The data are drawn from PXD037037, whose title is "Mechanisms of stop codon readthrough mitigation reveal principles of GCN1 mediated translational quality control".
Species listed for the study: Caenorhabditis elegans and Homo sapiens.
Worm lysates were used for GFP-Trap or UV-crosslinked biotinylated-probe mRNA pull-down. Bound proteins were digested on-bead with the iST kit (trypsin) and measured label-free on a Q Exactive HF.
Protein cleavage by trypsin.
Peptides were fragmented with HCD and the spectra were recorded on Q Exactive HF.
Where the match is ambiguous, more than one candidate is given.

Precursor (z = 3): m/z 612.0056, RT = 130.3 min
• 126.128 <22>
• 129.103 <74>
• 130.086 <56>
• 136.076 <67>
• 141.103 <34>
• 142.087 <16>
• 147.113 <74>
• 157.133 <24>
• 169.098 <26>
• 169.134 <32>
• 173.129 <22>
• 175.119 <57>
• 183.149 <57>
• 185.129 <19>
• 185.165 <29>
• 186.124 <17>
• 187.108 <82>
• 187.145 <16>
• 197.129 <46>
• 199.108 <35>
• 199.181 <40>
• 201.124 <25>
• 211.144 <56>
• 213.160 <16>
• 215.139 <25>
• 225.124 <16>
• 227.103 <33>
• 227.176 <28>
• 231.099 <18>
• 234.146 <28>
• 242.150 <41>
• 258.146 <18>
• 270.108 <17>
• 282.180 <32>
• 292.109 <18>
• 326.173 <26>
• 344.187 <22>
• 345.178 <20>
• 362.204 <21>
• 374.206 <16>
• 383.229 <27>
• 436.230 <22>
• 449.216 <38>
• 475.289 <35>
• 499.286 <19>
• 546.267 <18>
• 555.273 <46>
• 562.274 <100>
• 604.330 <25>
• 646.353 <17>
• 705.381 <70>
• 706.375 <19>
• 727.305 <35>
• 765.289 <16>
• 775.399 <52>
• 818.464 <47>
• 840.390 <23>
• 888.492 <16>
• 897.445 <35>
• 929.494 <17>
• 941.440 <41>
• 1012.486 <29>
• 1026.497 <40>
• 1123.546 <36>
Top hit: LAK(cm)QFELQLTELQSK, 75%
Observed mass: 1832.995 Da
Interpreted peaks: 147.113 -> y1, 234.146 -> y2, 362.204 -> y3, 475.289 -> y4, 604.330 -> y5, 705.381 -> y6, 818.464 -> y7, 185.129 -> b2, 499.286 -> b4, 646.353 -> b5, 775.399 -> b6, 888.492 -> b7, 129.103 -> y1-H2O, 130.086 -> y1-NH3, 345.178 -> y3-NH3, 929.494 -> y8-NH3, 436.230 -> b7-NH3 2+, 157.133 -> a2